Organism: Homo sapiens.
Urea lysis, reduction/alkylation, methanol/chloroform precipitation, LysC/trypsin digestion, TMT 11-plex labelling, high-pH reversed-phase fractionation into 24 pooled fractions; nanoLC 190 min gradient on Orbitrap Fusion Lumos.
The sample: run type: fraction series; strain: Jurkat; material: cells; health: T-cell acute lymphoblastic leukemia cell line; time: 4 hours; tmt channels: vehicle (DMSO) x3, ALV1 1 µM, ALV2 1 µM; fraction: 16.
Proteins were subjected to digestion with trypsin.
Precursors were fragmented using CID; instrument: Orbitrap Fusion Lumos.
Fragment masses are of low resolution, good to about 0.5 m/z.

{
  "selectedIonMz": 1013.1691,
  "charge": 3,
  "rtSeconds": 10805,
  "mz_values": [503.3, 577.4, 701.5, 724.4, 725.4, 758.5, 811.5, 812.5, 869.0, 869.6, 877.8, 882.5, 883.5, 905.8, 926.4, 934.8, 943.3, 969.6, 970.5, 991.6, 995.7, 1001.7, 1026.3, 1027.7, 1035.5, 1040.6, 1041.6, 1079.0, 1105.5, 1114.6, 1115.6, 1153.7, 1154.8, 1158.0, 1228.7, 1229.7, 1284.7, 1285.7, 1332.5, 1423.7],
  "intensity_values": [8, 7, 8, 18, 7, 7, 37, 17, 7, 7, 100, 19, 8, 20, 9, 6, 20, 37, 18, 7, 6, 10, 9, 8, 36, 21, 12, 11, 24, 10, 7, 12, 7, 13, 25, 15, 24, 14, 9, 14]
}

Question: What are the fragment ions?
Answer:
b2 503.3
y5 577.4
b4 701.5
y6 724.4
y6 isotope 725.4
b5 758.5
y7 811.5
y7 isotope 812.5
b15++ 877.8
y8 882.5
y8 isotope 883.5
y17++ 905.8
b7 926.4
b16++ 943.3
y9 969.6
y9 isotope 970.5
b18-H2O++ 1026.3
b8 1027.7
b18++ 1035.5
y10 1040.6
y10 isotope 1041.6
b19++ 1079.0
b9 1114.6
b9 isotope 1115.6
y11 1153.7
y11 isotope 1154.8
b21++ 1158.0
b10 1228.7
b10 isotope 1229.7
y12 1284.7
y12 isotope 1285.7
b24++ 1332.5

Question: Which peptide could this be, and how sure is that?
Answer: (tmt)-WSPTGPATSNPNSNIMLASASFDSTVR (almost certain, 99%)

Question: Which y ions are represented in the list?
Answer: y5, y6, y7, y8, y9, y10, y11, y12 and y17.

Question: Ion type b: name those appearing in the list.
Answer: b2, b4, b5, b7, b8, b9, b10, b15, b16, b18, b19, b21 and b24.

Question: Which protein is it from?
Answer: F-box-like/WD repeat-containing protein TBL1X (TBL1X, O60907), residues 462 to 488.

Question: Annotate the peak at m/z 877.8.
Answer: Ion b15++ is the peak at m/z 877.8: the first 15 residues (WSPTGPATSNPNSNI), charge 2+.